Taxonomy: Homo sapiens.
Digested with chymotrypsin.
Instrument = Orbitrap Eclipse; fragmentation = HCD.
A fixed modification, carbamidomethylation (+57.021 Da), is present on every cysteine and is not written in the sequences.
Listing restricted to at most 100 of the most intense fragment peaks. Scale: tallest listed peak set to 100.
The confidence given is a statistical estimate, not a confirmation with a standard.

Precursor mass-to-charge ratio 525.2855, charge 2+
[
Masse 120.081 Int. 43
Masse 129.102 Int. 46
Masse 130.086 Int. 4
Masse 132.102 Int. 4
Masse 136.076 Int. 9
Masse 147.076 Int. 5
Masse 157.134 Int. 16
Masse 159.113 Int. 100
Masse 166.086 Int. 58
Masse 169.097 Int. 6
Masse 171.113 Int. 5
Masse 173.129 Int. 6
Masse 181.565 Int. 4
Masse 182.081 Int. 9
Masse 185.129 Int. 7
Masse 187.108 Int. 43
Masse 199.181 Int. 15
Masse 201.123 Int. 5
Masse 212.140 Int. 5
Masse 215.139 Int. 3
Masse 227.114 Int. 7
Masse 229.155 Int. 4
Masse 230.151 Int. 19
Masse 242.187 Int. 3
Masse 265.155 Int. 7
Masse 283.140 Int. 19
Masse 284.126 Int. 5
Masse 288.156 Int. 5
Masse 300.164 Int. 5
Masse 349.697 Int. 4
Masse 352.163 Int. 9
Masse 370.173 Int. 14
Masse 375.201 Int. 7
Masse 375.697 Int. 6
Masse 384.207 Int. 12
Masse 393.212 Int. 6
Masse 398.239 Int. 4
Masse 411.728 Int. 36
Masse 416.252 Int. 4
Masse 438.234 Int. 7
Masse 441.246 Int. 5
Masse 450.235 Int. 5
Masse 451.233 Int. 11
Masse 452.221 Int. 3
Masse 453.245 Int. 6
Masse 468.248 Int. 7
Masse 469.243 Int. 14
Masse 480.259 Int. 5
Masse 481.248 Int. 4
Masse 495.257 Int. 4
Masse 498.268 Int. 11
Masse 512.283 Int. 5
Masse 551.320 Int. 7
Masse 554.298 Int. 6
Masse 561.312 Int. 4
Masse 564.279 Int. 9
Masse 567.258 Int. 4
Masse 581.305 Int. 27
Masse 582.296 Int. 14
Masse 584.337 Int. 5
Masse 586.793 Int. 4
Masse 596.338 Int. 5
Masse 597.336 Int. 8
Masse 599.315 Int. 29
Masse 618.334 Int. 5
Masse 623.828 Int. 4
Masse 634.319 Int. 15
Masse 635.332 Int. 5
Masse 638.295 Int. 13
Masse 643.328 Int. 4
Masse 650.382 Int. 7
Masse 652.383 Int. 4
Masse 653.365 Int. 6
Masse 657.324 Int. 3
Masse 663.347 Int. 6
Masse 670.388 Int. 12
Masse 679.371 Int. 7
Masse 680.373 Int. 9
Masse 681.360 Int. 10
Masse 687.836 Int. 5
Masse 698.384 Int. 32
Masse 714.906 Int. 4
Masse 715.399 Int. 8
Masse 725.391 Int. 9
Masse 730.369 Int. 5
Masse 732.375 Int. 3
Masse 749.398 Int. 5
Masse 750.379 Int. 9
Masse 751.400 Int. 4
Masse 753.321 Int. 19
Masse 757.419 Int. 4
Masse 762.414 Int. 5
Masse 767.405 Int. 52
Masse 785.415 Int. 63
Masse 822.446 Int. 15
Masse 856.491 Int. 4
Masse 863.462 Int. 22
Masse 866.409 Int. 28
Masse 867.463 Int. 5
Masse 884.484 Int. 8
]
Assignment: SVTKPANSVF [firm, 99%]
Molecular formula: C47H76N12O15 | Theoretical neutral mass: 1048.5553 Da | Share of listed intensity explained: 52% | Backbone bonds with an ion: 7 of 9 | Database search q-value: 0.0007 | Organism: Homo sapiens | Measured neutral mass: 1048.556 Da | Cleavage: one end was not made by the enzyme | Order taken from the database: S1-V2, P5-A6
Labelled peaks: 120.08 -> imm(F), 159.11 -> a2, 166.09 -> y1, 169.10 -> b2-H2O, 173.13 -> int. VT-CO, 187.11 -> b2, 201.12 -> int. VT, 212.14 -> int. TK-H2O, 230.15 -> int. TK, 265.16 -> y2, 283.14 -> int. PAN, 288.16 -> b3, 349.70 -> b7 2+, 370.17 -> int. PANS, 384.21 -> b8-H2O 2+, 393.21 -> b8 2+, 398.24 -> b4-H2O, 416.25 -> b4, 469.24 -> int. PANSV, 584.34 -> b6, 634.32 -> y6, 670.39 -> a7, 680.37 -> b7-H2O, 681.36 -> b7-NH3, 698.38 -> b7, 757.42 -> a8, 762.41 -> y7, 767.41 -> b8-H2O, 785.42 -> b8, 856.49 -> a9, 863.46 -> y8, 867.46 -> b9-NH3, 884.48 -> b9